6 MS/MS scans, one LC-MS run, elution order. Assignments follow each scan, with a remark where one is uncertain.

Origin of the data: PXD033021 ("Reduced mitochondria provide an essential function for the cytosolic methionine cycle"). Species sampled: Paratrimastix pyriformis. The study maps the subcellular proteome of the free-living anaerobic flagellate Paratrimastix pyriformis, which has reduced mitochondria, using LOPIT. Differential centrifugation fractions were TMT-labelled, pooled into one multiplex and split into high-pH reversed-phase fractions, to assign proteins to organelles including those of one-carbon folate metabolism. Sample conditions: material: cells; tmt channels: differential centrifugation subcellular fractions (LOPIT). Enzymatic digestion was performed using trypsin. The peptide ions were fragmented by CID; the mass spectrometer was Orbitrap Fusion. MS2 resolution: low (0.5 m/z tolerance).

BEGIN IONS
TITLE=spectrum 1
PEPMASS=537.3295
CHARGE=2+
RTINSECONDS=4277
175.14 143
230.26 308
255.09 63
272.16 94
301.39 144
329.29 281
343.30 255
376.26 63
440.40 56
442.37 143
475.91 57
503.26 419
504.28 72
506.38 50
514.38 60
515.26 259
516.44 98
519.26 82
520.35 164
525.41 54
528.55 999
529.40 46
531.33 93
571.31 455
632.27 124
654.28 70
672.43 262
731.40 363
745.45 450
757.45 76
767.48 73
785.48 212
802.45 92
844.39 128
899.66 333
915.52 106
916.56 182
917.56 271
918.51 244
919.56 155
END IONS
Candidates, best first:
1. [TMT6plex]-VIETINR (0.55)
2. [TMT6plex]-VIETLNR (0.40)
The I/L forms fit the peaks equally well.
What each peak is for the first candidate: {"528.55": "precursor-H2O++", "571.31": "b_3", "745.45": "y_6", "503.26": "y_4", "899.66": "b_6", "329.29": "b_1", "672.43": "b_4", "785.48": "b_5", "301.39": "a_1", "175.14": "y_1", "442.37": "b_2", "632.27": "y_5", "272.16": "y_2-NH3", "757.45": "a_5", "767.48": "b_5-H2O", "504.28": "y_4 M+1", "654.28": "b_4-H2O"}

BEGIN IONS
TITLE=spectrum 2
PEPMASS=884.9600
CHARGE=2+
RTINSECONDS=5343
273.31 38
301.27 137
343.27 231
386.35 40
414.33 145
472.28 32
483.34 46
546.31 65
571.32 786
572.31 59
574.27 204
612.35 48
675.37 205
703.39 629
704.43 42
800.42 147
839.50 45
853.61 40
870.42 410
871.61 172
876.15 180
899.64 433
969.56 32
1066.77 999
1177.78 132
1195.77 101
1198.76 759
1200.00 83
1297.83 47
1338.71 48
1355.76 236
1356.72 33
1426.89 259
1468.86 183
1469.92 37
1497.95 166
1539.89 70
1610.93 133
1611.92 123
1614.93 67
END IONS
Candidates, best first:
1. [TMT6plex]-ALC[Carbamidomethyl]EPVPSDVEAPR (0.99)
Elemental formula: C73[13C]4H126N19[15N]O25S | Backbone bonds with an ion: 10 of 13
What each peak is: {"1066.77": "y_10", "571.32": "y_5", "1198.76": "b_9", "703.39": "b_4", "899.64": "b_6", "870.42": "y_8", "1426.89": "b_11", "1355.76": "y_12", "343.27": "y_3", "675.37": "a_4", "574.27": "b_3", "1468.86": "y_13", "876.15": "precursor-H2O++", "1497.95": "b_12", "800.42": "b_5", "414.33": "b_2", "301.27": "b_1", "1177.78": "y_11-H2O", "1195.77": "y_11", "546.31": "a_3", "572.31": "y_5 M+1", "1338.71": "y_12-NH3", "1297.83": "b_10", "704.43": "b_4 M+1", "386.35": "a_2", "853.61": "y_8-NH3", "273.31": "a_1", "1356.72": "y_12 M+1", "472.28": "y_4", "969.56": "y_9"}

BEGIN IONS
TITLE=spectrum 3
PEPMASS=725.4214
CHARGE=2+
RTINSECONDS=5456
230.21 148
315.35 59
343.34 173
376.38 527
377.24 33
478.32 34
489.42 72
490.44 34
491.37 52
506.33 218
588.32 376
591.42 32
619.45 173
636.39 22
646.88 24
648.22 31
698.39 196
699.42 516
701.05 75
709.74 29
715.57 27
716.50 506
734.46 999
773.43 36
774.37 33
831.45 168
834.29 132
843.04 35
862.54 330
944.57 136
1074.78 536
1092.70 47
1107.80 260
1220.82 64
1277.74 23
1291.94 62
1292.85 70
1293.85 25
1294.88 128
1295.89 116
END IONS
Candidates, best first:
1. [TMT6plex]-LYLDQPDK[TMT6plex] (0.99)
Elemental formula: C61[13C]8H110N12[15N]2O19 | Backbone bonds with an ion: 7 of 7
What each peak is: {"734.46": "b_4", "1074.78": "b_7", "376.38": "y_1", "699.42": "y_4-NH3", "588.32": "y_3", "862.54": "b_5", "1107.80": "y_7", "506.33": "b_2", "698.39": "y_4-H2O", "343.34": "b_1", "619.45": "b_3", "831.45": "y_5", "944.57": "y_6", "489.42": "b_2-NH3", "315.35": "a_1", "491.37": "y_2", "478.32": "a_2", "377.24": "y_1 M+1", "591.42": "a_3"}

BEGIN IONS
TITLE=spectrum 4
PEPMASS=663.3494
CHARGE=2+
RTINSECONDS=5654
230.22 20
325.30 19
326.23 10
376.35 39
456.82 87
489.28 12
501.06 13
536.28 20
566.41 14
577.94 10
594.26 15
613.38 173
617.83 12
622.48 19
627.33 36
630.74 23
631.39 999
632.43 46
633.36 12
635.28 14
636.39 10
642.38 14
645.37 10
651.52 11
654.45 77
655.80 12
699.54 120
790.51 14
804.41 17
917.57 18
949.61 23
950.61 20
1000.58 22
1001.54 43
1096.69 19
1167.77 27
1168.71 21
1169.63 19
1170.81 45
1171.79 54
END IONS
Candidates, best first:
1. [TMT6plex]-GC[Carbamidomethyl]FPILM[Oxidation]SR (0.90)
Elemental formula: C55[13C]4H97N14[15N]O15S2 | Backbone bonds with an ion: 0 of 8
What each peak is: {"654.45": "precursor-H2O++"}

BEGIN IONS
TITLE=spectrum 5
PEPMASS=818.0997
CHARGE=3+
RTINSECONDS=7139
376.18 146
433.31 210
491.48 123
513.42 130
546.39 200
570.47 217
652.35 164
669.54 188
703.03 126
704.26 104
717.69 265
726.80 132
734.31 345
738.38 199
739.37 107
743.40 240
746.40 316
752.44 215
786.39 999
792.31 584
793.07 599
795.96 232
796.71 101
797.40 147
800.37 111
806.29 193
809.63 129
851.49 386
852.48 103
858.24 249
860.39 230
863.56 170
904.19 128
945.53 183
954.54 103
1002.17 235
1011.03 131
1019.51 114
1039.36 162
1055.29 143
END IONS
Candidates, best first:
1. [TMT6plex]-NLPSVETLGC[Carbamidomethyl]TTVIC[Carbamidomethyl]SDK[TMT6plex] (0.90)
Elemental formula: C98[13C]8H180N24[15N]2O35S2 | Backbone bonds with an ion: 6 of 17
What each peak is: {"792.31": "y_12++", "851.49": "y_5", "858.24": "b_14++", "738.38": "y_4", "1039.36": "b_17++", "376.18": "y_1", "1055.29": "y_17++", "491.48": "y_2", "739.37": "y_4 M+1"}

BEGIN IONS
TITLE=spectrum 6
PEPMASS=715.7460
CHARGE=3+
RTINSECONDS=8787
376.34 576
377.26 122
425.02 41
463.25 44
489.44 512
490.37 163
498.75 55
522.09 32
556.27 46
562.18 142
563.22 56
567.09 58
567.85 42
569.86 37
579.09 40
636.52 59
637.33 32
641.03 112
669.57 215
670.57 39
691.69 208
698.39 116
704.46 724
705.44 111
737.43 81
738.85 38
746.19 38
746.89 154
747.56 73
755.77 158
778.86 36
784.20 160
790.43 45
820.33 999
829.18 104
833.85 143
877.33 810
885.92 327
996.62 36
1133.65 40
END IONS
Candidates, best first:
1. [TMT6plex]-AAPAEPTELDLATFLK[TMT6plex] (0.90)
Elemental formula: C93[13C]8H163N19[15N]2O29 | Backbone bonds with an ion: 6 of 15
What each peak is: {"820.33": "b_14-H2O++", "376.34": "y_1", "489.44": "y_2", "885.92": "b_15++", "669.57": "b_11++ or b_5", "490.37": "y_2 M+1", "755.77": "b_13++", "377.26": "y_1 M+1", "829.18": "b_14++", "737.43": "y_4", "636.52": "y_3", "498.75": "b_8++", "738.85": "y_11++", "996.62": "b_8", "637.33": "y_3 M+1"}